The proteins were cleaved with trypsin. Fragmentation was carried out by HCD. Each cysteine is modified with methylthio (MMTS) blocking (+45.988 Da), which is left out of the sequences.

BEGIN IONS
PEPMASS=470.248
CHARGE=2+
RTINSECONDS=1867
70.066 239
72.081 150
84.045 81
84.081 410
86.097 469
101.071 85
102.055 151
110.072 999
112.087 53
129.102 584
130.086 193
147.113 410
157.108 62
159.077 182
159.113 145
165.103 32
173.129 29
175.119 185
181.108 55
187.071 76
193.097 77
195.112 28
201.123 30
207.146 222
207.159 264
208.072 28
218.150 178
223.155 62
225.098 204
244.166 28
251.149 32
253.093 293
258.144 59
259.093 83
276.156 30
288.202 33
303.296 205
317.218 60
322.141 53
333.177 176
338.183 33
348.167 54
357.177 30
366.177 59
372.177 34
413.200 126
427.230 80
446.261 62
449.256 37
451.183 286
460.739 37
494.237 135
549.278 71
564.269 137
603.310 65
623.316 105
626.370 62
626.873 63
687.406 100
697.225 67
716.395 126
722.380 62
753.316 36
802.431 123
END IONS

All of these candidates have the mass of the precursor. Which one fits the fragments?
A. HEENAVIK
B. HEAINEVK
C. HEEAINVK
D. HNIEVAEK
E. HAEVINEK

Answer: D (HNIEVAEK).

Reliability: 95%
Fragment assignments: immonium V at 72.08; immonium E-18 at 84.05; immonium K-17 at 84.08; immonium L/I at 86.10; immonium E at 102.06; immonium H at 110.07; y1-18 at 129.10; y1-17 at 130.09; y1 at 147.11; y2-18 at 258.14; y2 at 276.16; b3-17 at 348.17; internal-NIE at 357.18; y4 at 446.26; b4 at 494.24; y7 at 802.43